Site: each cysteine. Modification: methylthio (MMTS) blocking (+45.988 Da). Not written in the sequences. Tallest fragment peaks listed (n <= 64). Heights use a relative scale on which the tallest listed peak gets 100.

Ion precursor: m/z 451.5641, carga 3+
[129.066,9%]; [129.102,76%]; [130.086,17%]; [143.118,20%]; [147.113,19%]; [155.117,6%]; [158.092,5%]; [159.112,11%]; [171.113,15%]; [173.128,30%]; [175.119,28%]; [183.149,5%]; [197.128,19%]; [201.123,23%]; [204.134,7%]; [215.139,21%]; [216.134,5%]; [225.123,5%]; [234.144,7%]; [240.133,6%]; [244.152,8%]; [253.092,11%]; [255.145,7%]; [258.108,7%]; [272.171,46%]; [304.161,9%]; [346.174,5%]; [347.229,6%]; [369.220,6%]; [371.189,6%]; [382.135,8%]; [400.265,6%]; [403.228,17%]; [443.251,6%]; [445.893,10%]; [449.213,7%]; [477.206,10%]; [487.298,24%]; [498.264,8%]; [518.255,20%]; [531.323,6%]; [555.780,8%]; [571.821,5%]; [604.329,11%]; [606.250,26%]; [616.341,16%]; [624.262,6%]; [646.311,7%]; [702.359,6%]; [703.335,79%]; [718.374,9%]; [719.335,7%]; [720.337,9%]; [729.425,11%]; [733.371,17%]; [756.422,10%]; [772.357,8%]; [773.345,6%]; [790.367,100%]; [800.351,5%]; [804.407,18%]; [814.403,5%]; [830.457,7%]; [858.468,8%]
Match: ELDHEIESKPR
Confidence: almost certain, 99%
Modified residues: none; Formula: C57H93N17O21; Calculated monoisotopic mass: 1351.6732 Da; Matched intensity: 27%; Protein: 1-phosphatidylinositol-3-phosphate 5-kinase (AXG93_4324s1170, A0A176VZV8); Residues: 207-217; Organism: Marchantia polymorpha; Specificity: one end was not made by the enzyme; Stretches of unproven order: E1-L2
Fragment matches: 175.12 (y1), 272.17 (y2), 400.27 (y3), 487.30 (y4), 244.15 (y4++), 616.34 (y5), 729.43 (y6), 858.47 (y7), 498.26 (y8++), 555.78 (y9++), 624.26 (b5), 158.09 (y1-NH3), 255.15 (y2-NH3), 225.12 (b2-H2O), 606.25 (b5-H2O), 719.34 (b6-H2O), 215.14 (a2), 445.89 (p-NH3+++), 382.14 (int DHE)

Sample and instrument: Biological source: Marchantia polymorpha. Proteolytic enzyme: trypsin. Instrument: Orbitrap Exploris 480 (fragmentation by HCD).